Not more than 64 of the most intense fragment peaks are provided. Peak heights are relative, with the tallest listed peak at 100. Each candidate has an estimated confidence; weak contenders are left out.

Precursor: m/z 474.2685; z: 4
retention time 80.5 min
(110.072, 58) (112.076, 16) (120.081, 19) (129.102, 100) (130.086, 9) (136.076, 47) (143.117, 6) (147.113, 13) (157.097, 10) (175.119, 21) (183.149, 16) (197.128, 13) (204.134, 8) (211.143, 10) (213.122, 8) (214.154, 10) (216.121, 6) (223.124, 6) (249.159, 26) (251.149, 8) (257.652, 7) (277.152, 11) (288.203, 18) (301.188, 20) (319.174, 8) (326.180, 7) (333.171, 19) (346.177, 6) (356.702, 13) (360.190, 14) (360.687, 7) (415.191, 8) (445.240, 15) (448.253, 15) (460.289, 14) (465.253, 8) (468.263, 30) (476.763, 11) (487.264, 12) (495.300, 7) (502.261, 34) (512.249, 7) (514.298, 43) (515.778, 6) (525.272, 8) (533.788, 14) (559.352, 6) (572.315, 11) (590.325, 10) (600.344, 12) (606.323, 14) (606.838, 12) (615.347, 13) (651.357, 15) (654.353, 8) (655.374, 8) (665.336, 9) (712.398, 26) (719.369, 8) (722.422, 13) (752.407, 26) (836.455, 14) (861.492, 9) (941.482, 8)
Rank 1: [+27.9949]-SKNGIHLYLKPLGPGSGK
ID confidence: fair, 80%
Labelled peaks:
| m/z | ion |
|---|---|
| 110.072 | Imm-H |
| 129.102 | y1-H2O |
| 130.086 | y1-NH3 |
| 136.076 | Imm-Y |
| 147.113 | y1 |
| 204.134 | y2 |
| 223.124 | y5²⁺ |
| 333.171 | b6²⁺ |
| 356.702 | y8²⁺ |
| 415.191 | b4 |
| 445.240 | y5 |
| 502.261 | y6 |
| 615.347 | y7 |
| 665.336 | b6 |
| 712.398 | y8 |
| 941.482 | b8 |

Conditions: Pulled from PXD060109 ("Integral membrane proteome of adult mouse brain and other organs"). Sample origin: Mus musculus. Conditions of this sample: genotype: wild type; material: kidney; extract: integral membrane fraction (carbonate-extracted); time: adult. Proteins were subjected to digestion with trypsin.